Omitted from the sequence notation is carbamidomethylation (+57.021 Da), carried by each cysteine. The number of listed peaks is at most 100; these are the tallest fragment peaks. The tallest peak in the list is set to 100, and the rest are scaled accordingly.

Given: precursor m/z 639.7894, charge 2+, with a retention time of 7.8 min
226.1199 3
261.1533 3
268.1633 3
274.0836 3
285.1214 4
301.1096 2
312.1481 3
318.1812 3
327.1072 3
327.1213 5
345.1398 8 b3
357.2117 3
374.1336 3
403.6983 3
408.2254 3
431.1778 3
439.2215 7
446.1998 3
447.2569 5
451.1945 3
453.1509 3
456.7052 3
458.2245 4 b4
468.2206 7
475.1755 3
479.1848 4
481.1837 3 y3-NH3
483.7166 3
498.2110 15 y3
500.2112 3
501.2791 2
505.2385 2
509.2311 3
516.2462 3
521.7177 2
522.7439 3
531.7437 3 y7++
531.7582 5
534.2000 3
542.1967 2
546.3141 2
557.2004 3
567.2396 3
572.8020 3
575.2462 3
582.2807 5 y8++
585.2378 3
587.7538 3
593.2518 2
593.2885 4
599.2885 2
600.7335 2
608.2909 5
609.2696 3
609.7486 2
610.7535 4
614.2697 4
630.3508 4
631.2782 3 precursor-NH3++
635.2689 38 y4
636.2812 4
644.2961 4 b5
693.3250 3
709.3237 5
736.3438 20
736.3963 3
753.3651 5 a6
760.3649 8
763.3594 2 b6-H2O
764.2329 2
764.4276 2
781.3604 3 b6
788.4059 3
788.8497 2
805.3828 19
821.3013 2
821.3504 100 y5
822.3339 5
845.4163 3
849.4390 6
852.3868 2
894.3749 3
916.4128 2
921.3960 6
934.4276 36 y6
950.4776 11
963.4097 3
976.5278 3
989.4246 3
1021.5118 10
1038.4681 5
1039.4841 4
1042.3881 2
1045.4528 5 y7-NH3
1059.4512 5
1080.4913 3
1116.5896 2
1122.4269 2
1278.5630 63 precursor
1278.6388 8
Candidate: DTQIWHYCR
Confidence in the match: 99%
Next best: n/a
Formula: C56H79N17O16S
From protein: Beta/gamma crystallin domain-containing protein 3 (Crybg3, Q80W49)
Protein positions: 909-917
Organism: Mus musculus
Measured neutral mass: 1277.564 Da

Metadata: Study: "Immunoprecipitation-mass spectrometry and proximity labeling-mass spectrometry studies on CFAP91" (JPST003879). Sample origin: Mus musculus. Experimental condition: method: nanoLC-MS/MS, timsTOF Pro. Protease: trypsin.